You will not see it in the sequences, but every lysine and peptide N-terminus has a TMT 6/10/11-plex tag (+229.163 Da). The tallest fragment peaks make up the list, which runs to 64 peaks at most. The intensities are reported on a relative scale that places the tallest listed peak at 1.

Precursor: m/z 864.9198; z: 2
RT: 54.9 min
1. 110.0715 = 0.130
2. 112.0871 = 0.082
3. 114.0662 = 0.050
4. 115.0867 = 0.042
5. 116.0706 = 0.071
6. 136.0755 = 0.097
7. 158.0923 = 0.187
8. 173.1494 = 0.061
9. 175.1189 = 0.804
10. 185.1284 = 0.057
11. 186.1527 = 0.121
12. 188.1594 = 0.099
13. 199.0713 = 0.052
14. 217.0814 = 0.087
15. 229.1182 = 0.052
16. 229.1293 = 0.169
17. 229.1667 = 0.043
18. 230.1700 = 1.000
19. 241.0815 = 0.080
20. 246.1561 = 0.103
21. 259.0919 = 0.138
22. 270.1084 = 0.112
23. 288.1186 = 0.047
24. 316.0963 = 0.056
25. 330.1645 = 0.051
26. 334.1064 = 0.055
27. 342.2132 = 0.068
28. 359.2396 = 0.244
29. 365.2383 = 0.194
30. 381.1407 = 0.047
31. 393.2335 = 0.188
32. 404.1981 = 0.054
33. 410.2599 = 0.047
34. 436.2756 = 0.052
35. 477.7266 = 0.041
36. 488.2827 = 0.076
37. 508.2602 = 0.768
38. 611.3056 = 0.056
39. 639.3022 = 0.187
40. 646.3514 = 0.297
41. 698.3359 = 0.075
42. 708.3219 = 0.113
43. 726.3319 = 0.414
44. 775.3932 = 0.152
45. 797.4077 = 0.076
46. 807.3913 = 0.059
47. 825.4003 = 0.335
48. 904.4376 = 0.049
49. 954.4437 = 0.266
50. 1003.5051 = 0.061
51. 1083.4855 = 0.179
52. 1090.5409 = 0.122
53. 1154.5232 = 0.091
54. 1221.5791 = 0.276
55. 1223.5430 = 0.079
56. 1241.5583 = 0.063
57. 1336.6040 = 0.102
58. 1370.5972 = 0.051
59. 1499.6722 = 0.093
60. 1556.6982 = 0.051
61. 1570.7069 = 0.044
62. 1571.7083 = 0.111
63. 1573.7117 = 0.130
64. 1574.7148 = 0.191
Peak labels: 112.0871 -> imm R-NH3, 136.0755 -> imm Y, 158.0923 -> y1-NH3, 175.1189 -> y1, 185.1284 -> internal LA, 199.0713 -> internal SE-H2O, 217.0814 -> internal SE, 229.1182 -> internal VE, 229.1293 -> y2-NH3, 230.1700 -> tag ion, 241.0815 -> internal EE-H2O, 246.1561 -> y2, 259.0919 -> internal EE, 270.1084 -> internal EAS-H2O, 288.1186 -> internal EAS, 316.0963 -> internal DMS-H2O, 330.1645 -> internal SEL, 334.1064 -> internal DMS, 342.2132 -> y3-NH3, 359.2396 -> y3, 365.2383 -> a1, 393.2335 -> b1, 488.2827 -> y4, 508.2602 -> b2, 611.3056 -> a3, 639.3022 -> b3, 646.3514 -> y6, 698.3359 -> a4, 708.3219 -> b4-H2O, 726.3319 -> b4, 775.3932 -> y7, 797.4077 -> a5, 807.3913 -> b5-H2O, 825.4003 -> b5, 904.4376 -> y8, 954.4437 -> b6, 1003.5051 -> y9, 1083.4855 -> b7, 1090.5409 -> y10, 1154.5232 -> b8, 1221.5791 -> y11, 1223.5430 -> b9-H2O, 1241.5583 -> b9, 1336.6040 -> y12, 1370.5972 -> b10
Top candidate: YDMSVEEASELAR
ID confidence: confident
Chemical formula: C70[13C]4H118N17[15N]O27S
Intensity explained: 84%
Source protein: Proteasome subunit beta (KIW84_054048, A0A9D5AE16)
Neutral mass: 1727.825 Da
Stretches of unproven order: none

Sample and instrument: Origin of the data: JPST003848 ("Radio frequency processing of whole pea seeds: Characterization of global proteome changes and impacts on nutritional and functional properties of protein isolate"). Species of origin: Lathyrus oleraceus subsp. oleraceus. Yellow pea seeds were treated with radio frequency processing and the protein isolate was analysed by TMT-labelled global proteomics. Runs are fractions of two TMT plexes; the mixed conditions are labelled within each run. Experimental condition: material: seed protein isolate. Digestion protease: trypsin. Acquired on Q Exactive with HCD.